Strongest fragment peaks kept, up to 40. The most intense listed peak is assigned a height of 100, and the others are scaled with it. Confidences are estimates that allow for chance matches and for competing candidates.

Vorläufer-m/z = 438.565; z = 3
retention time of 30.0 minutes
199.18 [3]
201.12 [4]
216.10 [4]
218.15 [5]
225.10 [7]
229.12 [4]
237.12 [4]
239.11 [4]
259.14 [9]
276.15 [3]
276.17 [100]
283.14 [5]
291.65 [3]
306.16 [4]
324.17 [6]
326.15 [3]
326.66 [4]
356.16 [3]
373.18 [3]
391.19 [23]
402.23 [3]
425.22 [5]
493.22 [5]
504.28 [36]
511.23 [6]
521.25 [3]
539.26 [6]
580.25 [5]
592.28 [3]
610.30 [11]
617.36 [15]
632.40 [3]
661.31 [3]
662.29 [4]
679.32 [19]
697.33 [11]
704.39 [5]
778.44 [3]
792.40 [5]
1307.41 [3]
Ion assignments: {"201.12": "internal SI", "216.10": "internal TN", "225.10": "internal SH", "229.12": "internal LD", "239.11": "internal HT", "259.14": "y2-NH3", "276.17": "y2", "306.16": "b3-H2O", "324.17": "b3", "326.15": "internal SHT", "373.18": "y3-H2O", "391.19": "y3", "425.22": "b4", "504.28": "y4", "521.25": "b5-H2O", "539.26": "b5", "592.28": "b6-H2O", "610.30": "b6", "617.36": "y5", "679.32": "b7-H2O", "697.33": "b7", "704.39": "y6", "792.40": "b8-H2O"}
Putative peptide: VSHTNASILDTR
How sure: 99%
Could also be: none in contention
Mods: none | Monoisotopic mass: 1312.6735 Da | Cleavages seen: 8 of 11 | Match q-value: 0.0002 | Source protein: Probable nicotinate-nucleotide pyrophosphorylase [carboxylating] (nadC, Q8KB55) | Position in protein: 135-146 | Order not shown by the fragments: V1-H3, T11-R12

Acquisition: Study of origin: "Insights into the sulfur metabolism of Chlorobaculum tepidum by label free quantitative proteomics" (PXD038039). Sample species: Chlorobaculum tepidum TLS. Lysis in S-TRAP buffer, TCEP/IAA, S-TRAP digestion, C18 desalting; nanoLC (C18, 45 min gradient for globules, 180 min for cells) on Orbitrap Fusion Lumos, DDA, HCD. Experimental condition: material: extracellular sulfur globules; time: 20 hours post incubation. Proteins were cut into peptides with trypsin. Fragmentation was carried out by HCD.